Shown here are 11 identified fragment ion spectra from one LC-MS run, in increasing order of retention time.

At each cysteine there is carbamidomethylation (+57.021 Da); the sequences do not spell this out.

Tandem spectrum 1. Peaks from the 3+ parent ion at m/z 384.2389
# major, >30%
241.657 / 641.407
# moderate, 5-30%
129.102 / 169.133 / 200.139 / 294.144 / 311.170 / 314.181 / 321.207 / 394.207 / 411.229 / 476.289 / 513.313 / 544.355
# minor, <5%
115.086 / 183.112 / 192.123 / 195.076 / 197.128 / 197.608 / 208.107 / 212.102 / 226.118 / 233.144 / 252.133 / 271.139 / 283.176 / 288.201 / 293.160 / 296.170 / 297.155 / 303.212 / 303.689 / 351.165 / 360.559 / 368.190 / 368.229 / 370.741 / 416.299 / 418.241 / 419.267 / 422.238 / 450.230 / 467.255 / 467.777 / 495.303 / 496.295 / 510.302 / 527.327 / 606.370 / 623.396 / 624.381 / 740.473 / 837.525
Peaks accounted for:
mz,ion
303.212,y2
416.299,y3
544.355,y4
641.407,y5
321.207,y5(2+)
740.473,y6
370.741,y6(2+)
837.525,y7
419.267,y7(2+)
476.289,y8(2+)
360.559,y9(3+)
200.139,b2
314.181,b3
411.229,b4
510.302,b5
129.102,y1-18
527.327,y4-17
624.381,y5-17
467.777,y8-17(2+)
183.112,b2-17
296.170,b3-18
297.155,b3-17
394.207,b4-17
197.608,b4-17(2+)
169.133,internal-PV-28
197.128,internal-PV
212.102,internal-NP
226.118,internal-PQ
311.170,internal-NPV
422.238,internal-PVPQ
495.303,internal-PQLR
Likeliest peptide: AKNPVPQLRK
Chance of being right: 99%
Elemental formula: C51H91N17O13 | Calculated monoisotopic mass: 1149.6982 Da | Protein: DNA-directed RNA polymerase II subunit GRINL1A (POLR2M, P0CAP2)

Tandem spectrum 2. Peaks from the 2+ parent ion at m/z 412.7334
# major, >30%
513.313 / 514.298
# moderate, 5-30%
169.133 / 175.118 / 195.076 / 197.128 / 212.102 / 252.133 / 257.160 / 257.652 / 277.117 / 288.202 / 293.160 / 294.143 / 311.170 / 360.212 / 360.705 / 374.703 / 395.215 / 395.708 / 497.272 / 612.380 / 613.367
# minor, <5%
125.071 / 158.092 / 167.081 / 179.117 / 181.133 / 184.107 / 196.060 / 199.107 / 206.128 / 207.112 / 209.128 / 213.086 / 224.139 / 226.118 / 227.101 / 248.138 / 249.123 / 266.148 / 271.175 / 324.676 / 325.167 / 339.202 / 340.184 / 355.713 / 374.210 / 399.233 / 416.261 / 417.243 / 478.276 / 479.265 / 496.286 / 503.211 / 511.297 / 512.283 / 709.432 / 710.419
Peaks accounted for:
mz,ion
175.118,y1
288.202,y2
417.243,y3
514.298,y4
257.652,y4(2+)
613.367,y5
710.419,y6
355.713,y6(2+)
212.102,b2
311.170,b3
158.092,y1-17
271.175,y2-17
399.233,y3-18
496.286,y4-18
497.272,y4-17
195.076,b2-17
293.160,b3-18
294.143,b3-17
184.107,a2
169.133,internal-PV-28
197.128,internal-PV
199.107,internal-PQ[Deamidated]-28
227.101,internal-PQ[Deamidated]
340.184,internal-PQ[Deamidated]L
Likeliest peptide: NPVPQ[Deamidated]LR
Chance of being right: 99%
Elemental formula: C36H61N11O11 | Calculated monoisotopic mass: 823.4552 Da | Protein: DNA-directed RNA polymerase II subunit GRINL1A (POLR2M, P0CAP2)

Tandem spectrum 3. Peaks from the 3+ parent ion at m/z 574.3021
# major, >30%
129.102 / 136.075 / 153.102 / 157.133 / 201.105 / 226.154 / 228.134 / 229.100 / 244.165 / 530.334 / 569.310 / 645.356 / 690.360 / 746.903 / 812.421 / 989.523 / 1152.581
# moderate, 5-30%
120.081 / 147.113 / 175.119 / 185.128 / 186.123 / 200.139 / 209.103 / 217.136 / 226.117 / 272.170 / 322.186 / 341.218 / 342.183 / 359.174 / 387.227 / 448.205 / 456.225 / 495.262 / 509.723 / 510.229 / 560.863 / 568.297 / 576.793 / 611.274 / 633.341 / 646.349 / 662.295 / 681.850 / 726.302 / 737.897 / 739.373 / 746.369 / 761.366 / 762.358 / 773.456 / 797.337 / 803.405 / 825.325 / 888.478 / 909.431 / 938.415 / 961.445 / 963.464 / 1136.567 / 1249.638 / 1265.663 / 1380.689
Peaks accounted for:
mz,ion
147.113,y1
244.165,y2
530.334,y5
645.356,y6
773.456,y7
387.227,y7(2+)
888.478,y8
989.523,y9
495.262,y9(2+)
1152.581,y10
576.793,y10(2+)
1265.663,y11
633.341,y11(2+)
690.360,y12(2+)
746.903,y13(2+)
812.421,y14(2+)
229.100,b2
342.183,b3
456.225,b4
569.310,b5
739.373,b13(2+)
129.102,y1-18
226.154,y2-18
681.850,y12-17(2+)
737.897,y13-18(2+)
803.405,y14-18(2+)
201.105,a2
568.297,prec-18(3+)
186.123,internal-GK
200.139,internal-IN-28
228.134,internal-IN
341.218,internal-INL
359.174,internal-MIN
136.075,Y immonium
Likeliest peptide: PMINLYTDKDTGKPK
Chance of being right: 99%
Elemental formula: C76H125N19O24S | Calculated monoisotopic mass: 1719.8866 Da | Protein: TATA-binding protein-associated factor 2N (TAF15, Q92804)

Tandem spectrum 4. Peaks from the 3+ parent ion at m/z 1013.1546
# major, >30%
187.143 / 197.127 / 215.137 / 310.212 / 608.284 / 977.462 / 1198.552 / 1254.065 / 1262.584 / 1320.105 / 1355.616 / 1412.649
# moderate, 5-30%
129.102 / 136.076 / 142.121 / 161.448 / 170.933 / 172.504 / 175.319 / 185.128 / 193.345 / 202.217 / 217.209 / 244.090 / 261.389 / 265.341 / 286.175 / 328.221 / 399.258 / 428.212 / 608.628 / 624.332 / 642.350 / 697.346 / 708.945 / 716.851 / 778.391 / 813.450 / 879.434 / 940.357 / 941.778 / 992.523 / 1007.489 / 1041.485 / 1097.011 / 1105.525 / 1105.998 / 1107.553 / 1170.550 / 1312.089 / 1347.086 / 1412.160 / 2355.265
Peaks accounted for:
mz,ion
608.284,y6
778.391,y8
879.434,y9
992.523,y10
1107.553,y11
977.462,y19(2+)
1041.485,y20(2+)
1105.525,y21(2+)
1198.552,y23(2+)
1262.584,y24(2+)
1320.105,y25(2+)
1355.616,y26(2+)
1412.160,y27(2+)
941.778,y27(3+)
215.137,b2
328.221,b3
399.258,b4
642.350,b6
129.102,y1-18
1097.011,y21-17(2+)
1254.065,y24-17(2+)
1347.086,y26-17(2+)
197.127,b2-18
310.212,b3-18
624.332,b6-18
187.143,a2
1007.489,prec-17(3+)
185.128,internal-IA
244.090,internal-DQ
286.175,internal-TIA
428.212,internal-IADQ
Likeliest peptide: ITIADQGEQQSEENASTKN[Deamidated]LTGLSSGTEK
Chance of being right: 85%
Elemental formula: C123H205N35O54 | Calculated monoisotopic mass: 3036.4371 Da | Protein: DNA-directed RNA polymerase II subunit GRINL1A (POLR2M, P0CAP2)

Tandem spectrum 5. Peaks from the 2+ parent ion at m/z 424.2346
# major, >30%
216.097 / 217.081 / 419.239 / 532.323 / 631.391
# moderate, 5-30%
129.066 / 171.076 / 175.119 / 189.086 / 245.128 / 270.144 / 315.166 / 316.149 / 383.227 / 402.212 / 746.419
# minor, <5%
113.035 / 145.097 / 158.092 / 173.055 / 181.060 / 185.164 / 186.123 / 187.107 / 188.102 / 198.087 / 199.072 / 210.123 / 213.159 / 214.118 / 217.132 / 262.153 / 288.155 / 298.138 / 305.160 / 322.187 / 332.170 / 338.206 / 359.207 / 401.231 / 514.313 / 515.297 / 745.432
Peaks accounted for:
mz,ion
175.119,y1
322.187,y2
419.239,y3
532.323,y4
631.391,y5
746.419,y6
217.081,b2
316.149,b3
158.092,y1-17
305.160,y2-17
401.231,y3-18
402.212,y3-17
514.313,y4-18
515.297,y4-17
199.072,b2-18
298.138,b3-18
189.086,a2
288.155,a3
185.164,internal-VL-28
213.159,internal-VL
217.132,internal-PF-28
245.128,internal-PF
Likeliest peptide: TN[Deamidated]VLPFR
Chance of being right: 99%
Elemental formula: C39H62N10O11 | Calculated monoisotopic mass: 846.4600 Da | Protein: DNA-directed RNA polymerase II subunit GRINL1A (POLR2M, P0CAP2)

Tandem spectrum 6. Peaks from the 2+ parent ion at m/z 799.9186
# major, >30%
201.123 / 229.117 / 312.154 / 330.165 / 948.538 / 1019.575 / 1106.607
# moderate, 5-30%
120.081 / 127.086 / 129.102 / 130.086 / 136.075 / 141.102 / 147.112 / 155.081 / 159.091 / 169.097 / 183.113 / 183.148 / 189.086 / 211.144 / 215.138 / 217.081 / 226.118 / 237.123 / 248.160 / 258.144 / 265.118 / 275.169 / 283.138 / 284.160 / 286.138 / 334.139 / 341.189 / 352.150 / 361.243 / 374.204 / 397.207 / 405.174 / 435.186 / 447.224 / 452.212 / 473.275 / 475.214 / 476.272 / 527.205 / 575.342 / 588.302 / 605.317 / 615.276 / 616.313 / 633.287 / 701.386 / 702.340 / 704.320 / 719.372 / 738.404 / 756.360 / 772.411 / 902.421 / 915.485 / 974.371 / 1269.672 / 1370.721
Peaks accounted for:
mz,ion
147.112,y1
248.160,y2
361.243,y3
476.272,y4
575.342,y5
738.404,y6
948.538,y8
1019.575,y9
1106.607,y10
1269.672,y11
1370.721,y12
229.117,b2
330.165,b3
129.102,y1-18
130.086,y1-17
312.154,b3-18
475.214,b4-18
633.287,b6-18
201.123,a2
141.102,internal-AP-28
169.097,internal-AP
183.148,internal-PL-28
211.144,internal-PL
215.138,internal-LT
237.123,internal-TY-28
265.118,internal-TY
334.139,internal-TYS-18
352.150,internal-TYS
374.204,internal-PLY
473.275,internal-PLYV
588.302,internal-PLYVD
701.386,internal-PLYVDI
136.075,Y immonium
Likeliest peptide: N[Deamidated]LTYSAPLYVDITK
Chance of being right: 99%
Elemental formula: C74H115N15O24 | Calculated monoisotopic mass: 1597.8239 Da | Protein: DNA-directed RNA polymerase II subunit RPB2 (POLR2B, P30876)

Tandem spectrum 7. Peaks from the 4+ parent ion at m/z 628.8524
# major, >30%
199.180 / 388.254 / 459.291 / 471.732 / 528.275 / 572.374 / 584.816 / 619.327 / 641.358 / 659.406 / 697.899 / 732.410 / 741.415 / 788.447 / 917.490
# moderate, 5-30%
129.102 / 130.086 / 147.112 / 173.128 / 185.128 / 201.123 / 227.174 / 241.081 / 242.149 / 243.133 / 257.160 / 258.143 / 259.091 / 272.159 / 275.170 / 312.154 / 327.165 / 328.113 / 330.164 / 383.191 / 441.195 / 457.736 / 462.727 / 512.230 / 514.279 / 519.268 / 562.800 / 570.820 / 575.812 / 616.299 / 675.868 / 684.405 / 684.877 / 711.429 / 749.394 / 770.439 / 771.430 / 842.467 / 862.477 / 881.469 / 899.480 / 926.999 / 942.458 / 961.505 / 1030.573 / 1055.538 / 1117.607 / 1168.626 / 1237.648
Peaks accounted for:
mz,ion
147.112,y1
275.170,y2
388.254,y3
459.291,y4
572.374,y5
659.406,y6
788.447,y7
917.490,y8
1030.573,y9
1117.607,y10
227.174,b2
711.429,b6
842.467,b7
1168.626,b10
584.816,b10(2+)
641.358,b11(2+)
697.899,b12(2+)
741.415,b13(2+)
862.477,b15(2+)
926.999,b16(2+)
129.102,y1-18
130.086,y1-17
257.160,y2-18
258.143,y2-17
770.439,y7-18
899.480,y8-18
575.812,b10-18(2+)
732.410,b13-18(2+)
961.505,b17-18(2+)
199.180,a2
173.128,internal-LS-28
185.128,internal-LA
201.123,internal-LS
241.081,internal-EE-18
242.149,internal-QL
243.133,internal-IE
259.091,internal-EE
272.159,internal-SLA
312.154,internal-SIE-18
327.165,internal-PTQ
330.164,internal-SIE
616.299,internal-PLHHM
Likeliest peptide: LLPLHHMPTQLLSIEESLALQK isolated at M+1
Chance of being right: 90%
Elemental formula: C114H191N29O32S | Calculated monoisotopic mass: 2510.3931 Da | Protein: DNA-directed RNA polymerase II subunit GRINL1A (POLR2M, P0CAP2)

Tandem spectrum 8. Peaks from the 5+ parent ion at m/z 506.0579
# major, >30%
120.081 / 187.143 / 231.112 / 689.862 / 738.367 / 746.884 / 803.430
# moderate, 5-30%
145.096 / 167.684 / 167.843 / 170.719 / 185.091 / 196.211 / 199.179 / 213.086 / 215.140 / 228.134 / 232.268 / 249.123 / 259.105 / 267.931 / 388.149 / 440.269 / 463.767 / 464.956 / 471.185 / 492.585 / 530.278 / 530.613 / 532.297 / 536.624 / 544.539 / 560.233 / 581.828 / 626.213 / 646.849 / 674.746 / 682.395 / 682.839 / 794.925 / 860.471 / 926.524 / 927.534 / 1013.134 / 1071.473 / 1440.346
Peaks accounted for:
mz,ion
440.269,y3
682.395,y5
228.134,y5(3+)
926.524,y7
463.767,y7(2+)
532.297,y8(2+)
581.828,y9(2+)
689.862,y11(2+)
746.884,y12(2+)
803.430,y13(2+)
738.367,y12-17(2+)
794.925,y13-17(2+)
259.105,b2-18
388.149,b3-18
560.233,b5-18
249.123,a2
187.143,internal-TL-28
215.140,internal-TL
120.081,F immonium
927.534,y7 iso1
Likeliest peptide: EFETAETLLNSEVHMLLEHRK
Chance of being right: 90%
Elemental formula: C110H176N30O36S | Calculated monoisotopic mass: 2525.2584 Da | Protein: DNA-directed RNA polymerase II subunit RPB4 (POLR2D, O15514)

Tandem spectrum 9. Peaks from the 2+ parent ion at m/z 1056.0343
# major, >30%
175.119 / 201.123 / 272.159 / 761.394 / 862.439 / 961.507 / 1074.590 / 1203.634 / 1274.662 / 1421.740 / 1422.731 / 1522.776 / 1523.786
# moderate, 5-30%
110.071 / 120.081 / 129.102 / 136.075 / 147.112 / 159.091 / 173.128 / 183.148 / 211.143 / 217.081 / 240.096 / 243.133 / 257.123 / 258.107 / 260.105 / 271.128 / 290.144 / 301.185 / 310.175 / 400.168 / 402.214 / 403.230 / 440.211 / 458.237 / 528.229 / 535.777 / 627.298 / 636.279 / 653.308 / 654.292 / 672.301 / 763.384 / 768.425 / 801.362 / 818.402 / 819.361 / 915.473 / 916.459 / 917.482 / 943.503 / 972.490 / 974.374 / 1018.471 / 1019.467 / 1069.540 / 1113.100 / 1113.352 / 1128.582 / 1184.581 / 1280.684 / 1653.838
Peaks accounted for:
mz,ion
175.119,y1
290.144,y2
403.230,y3
761.394,y6
862.439,y7
961.507,y8
1074.590,y9
1203.634,y10
1274.662,y11
1421.740,y12
1522.776,y13
1653.838,y14
201.123,b2
272.159,b3
943.503,y8-18
440.211,b5-17
672.301,b7-17
819.361,b8-17
1018.471,b10-18
173.128,a2
243.133,internal-EI
257.123,internal-AAN
120.081,F immonium
1019.467,b10-18 iso1
1422.731,y12 iso1
1523.786,y13 iso1
Likeliest peptide: SIAANMTFAEIVTPFNIDR isolated at M+1
Chance of being right: 90%
Elemental formula: C94H148N24O29S | Calculated monoisotopic mass: 2109.0565 Da | Protein: DNA-directed RNA polymerase II subunit RPB1 (POLR2A, P24928)

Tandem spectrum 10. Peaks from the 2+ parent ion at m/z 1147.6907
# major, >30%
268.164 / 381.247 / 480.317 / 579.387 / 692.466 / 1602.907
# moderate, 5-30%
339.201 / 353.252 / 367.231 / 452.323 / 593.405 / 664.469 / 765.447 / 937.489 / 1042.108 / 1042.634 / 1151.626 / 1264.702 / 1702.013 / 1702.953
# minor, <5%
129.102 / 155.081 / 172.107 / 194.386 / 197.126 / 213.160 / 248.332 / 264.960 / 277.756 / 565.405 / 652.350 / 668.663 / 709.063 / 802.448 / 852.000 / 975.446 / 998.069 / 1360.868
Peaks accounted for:
mz,ion
765.447,y6
937.489,y8
1151.626,y10
1264.702,y11
1602.907,y14
213.160,b2
367.231,b4
480.317,b5
593.405,b6
692.466,b7
129.102,y1-18
452.323,a5
565.405,a6
664.469,a7
155.081,internal-PG
197.126,internal-VP
268.164,internal-LPG
339.201,internal-PLQ
381.247,internal-LPGL
Likeliest peptide: VLPGLLVPLQITLGDIYTQLK
Chance of being right: 90%
Elemental formula: C109H184N24O29 | Calculated monoisotopic mass: 2293.3661 Da | Protein: Putative RNA polymerase II subunit B1 CTD phosphatase RPAP2 (RPAP2, Q8IXW5)

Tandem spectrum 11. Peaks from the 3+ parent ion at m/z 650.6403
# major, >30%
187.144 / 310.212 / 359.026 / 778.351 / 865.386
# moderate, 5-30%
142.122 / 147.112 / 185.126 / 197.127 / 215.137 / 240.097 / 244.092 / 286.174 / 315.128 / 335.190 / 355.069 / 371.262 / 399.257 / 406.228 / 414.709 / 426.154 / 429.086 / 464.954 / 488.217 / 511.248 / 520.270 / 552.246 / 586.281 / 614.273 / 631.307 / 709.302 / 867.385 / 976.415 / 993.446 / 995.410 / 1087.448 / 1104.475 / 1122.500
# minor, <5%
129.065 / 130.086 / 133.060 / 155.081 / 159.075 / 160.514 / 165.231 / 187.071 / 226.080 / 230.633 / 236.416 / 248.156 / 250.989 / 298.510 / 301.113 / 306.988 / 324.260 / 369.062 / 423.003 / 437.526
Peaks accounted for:
mz,ion
147.112,y1
248.156,y2
335.190,y3
406.228,y4
520.270,y5
778.351,y7
865.386,y8
993.446,y9
215.137,b2
399.257,b4
130.086,y1-17
631.307,y6-18
976.415,y9-17
488.217,y9-18(2+)
1104.475,y10-17
552.246,y10-18(2+)
709.302,y13-18(2+)
197.127,b2-18
310.212,b3-18
187.144,a2
371.262,a4
159.075,internal-AS
185.126,internal-IA
187.071,internal-AD
244.092,internal-DQ
286.174,internal-TIA
301.113,internal-DQG
315.128,internal-ADQ
Likeliest peptide: ITIADQGEQQSEENASTK isolated at M+1
Chance of being right: 90%
Elemental formula: C78H129N23O35 | Calculated monoisotopic mass: 1947.9021 Da | Protein: DNA-directed RNA polymerase II subunit GRINL1A (POLR2M, P0CAP2)

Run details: Derived from Homo sapiens. Digestion: trypsin. MS2 fragmentation method: HCD.